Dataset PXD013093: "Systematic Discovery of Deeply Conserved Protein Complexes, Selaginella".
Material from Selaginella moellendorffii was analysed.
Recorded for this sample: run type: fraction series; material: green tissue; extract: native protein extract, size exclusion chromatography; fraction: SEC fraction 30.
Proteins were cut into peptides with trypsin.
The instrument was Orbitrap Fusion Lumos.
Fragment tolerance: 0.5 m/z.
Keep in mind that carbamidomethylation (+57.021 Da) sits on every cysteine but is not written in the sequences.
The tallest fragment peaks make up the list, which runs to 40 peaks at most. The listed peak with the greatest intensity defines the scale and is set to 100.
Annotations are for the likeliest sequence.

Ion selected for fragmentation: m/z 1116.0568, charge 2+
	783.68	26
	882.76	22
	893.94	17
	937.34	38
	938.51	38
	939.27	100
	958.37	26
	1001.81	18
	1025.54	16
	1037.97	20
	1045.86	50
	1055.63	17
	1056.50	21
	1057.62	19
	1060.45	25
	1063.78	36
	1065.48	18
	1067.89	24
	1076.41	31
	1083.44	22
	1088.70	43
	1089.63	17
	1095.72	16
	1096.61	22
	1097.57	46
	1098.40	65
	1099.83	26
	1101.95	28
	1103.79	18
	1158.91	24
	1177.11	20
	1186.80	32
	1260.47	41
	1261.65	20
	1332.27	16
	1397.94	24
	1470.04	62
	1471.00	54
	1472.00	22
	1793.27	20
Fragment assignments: {"783.68": "y7", "882.76": "y8 +V", "1045.86": "y9 +Y", "1158.91": "y10 +I", "1186.80": "b12", "1397.94": "y13-H2O"}
Possible peptides:
#1 VMGELQASGEAIYVDDIPAPR | 60%
Neutral mass: 2230.099 Da